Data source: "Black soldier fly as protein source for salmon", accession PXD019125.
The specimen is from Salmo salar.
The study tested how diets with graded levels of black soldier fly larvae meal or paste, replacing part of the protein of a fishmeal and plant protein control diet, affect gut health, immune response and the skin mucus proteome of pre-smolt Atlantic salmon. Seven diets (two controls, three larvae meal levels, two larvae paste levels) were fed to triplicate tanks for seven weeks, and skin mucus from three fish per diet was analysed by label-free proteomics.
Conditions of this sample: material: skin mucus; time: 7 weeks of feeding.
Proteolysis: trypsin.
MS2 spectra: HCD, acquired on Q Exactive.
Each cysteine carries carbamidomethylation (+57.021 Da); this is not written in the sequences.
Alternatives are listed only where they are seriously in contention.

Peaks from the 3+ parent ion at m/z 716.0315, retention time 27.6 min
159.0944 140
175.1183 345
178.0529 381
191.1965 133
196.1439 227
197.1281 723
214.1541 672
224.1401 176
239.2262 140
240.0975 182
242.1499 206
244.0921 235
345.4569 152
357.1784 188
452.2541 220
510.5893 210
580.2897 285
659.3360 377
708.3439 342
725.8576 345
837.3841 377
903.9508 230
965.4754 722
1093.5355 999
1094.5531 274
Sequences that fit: {"QLVEQVDQIQKEQNYQR": "90%"}
Chemical formula: C91H148N28O32 | Theoretical neutral mass: 2145.0814 Da | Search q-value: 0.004 | Order not fixed by the main ion series: Q1-L2, V3-I9, N14-Q16
What each peak is:
y1: 175.1183
a2: 214.1541
b2-H2O: 224.1401
b2: 242.1499
internal DQ: 244.0921
internal VEQ: 357.1784
b4-H2O: 452.2541
y4: 580.2897
y10-NH3++: 659.3360
y5: 708.3439
y6: 837.3841
y7: 965.4754
y8: 1093.5355